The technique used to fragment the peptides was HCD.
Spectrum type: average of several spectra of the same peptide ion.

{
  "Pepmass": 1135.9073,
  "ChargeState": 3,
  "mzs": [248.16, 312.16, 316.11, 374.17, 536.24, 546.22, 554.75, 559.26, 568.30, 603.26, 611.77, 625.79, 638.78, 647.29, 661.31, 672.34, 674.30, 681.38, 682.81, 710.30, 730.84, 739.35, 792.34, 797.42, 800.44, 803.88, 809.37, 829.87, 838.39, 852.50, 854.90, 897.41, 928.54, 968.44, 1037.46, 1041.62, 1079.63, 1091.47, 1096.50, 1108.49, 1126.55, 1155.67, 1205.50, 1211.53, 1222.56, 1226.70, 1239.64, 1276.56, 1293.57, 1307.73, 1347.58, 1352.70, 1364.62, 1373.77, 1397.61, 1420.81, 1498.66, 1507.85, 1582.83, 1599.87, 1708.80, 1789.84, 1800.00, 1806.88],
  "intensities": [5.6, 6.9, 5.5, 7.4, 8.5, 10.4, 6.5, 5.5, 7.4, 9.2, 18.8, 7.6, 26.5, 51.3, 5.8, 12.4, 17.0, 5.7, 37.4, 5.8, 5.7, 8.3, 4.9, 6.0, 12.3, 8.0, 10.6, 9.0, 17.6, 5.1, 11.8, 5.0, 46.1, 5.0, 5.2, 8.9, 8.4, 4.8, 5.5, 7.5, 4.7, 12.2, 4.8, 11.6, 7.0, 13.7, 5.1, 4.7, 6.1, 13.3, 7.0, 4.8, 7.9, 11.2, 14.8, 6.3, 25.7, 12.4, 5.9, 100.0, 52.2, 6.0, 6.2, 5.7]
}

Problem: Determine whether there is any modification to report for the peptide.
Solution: Yes. To report: carbamylation on the N-terminus.

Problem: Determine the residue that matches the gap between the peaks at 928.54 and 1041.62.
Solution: It works out to 113.08, which fits leucine or isoleucine (L/I) (residue mass 113.08).

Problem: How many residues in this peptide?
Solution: 30 amino acid residues.

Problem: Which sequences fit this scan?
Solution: (carb)-HHQTYVNNANAALESLPEFANLPVEELITK
P(correct): 99%

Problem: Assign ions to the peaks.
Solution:
y2	248.16
int(PEF)	374.17
b9^2+	554.75
int(PEFAN)	559.26
int(PVEEL)	568.30
b10-17^2+	603.26
b10^2+	611.77
b11-17^2+	638.78
b11^2+	647.29
int(PEFANL)	672.34
b12-17^2+	674.30
int(PVEELI)	681.38
b12^2+	682.81
b5	710.30
b13-17^2+	730.84
b13^2+	739.35
b6-17	792.34
y14^2+	800.44
b14^2+	803.88
b6	809.37
b15-18^2+	838.39
y8	928.54
b8	1037.46
y9	1041.62
b9-17	1091.47
b9	1108.49
y10	1155.67
b10-17	1205.50
y11	1226.70
b11-17	1276.56
b11	1293.57
b12-17	1347.58
b12	1364.62
y12	1373.77
y14-17	1582.83
y14	1599.87
b16-17	1789.84
y16	1800.00
b16	1806.88

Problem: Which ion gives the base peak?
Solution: The signal at m/z 1599.87 corresponds to y14, namely the last 14 residues (PEFANLPVEELITK), charge 1+.

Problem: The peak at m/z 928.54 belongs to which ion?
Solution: The annotation at m/z 928.54 is y8, which stands for the last 8 residues (PVEELITK), charge 1+.